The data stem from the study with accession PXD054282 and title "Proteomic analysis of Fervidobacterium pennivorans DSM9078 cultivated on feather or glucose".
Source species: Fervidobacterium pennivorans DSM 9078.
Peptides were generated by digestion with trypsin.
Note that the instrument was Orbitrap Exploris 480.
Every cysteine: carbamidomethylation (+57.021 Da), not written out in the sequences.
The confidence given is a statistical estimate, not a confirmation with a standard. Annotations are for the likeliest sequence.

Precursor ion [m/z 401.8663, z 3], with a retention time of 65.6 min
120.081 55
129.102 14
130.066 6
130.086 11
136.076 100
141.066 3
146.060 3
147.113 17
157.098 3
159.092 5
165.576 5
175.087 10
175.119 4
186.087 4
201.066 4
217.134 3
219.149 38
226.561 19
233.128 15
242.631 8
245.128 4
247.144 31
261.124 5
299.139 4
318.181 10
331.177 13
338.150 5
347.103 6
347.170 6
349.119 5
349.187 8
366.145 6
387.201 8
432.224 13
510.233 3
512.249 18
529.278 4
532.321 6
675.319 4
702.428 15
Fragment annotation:
147.113  y1
349.187  y2
512.249  y3
675.319  y4
247.144  b2
318.181  b3
432.224  b4
529.278  b5
129.102  y1-H2O
130.086  y1-NH3
331.177  y2-H2O
219.149  a2
186.087  AN internal
233.128  PY-CO internal
261.124  PY internal
338.150  YW(+15.99)-CO internal
366.145  YW(+15.99) internal
120.081  immonium F
136.076  immonium Y
159.092  immonium W
Leading candidate: FVANPYYW(+15.99)K
Chance of being right: 90%
Could also be: n/a
Molecular formula: C61H78N12O14
Mass error: +0.9 ppm
Share of listed intensity explained: 75%
Bonds covered: 7 of 8
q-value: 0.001
Observed mass: 1202.577 Da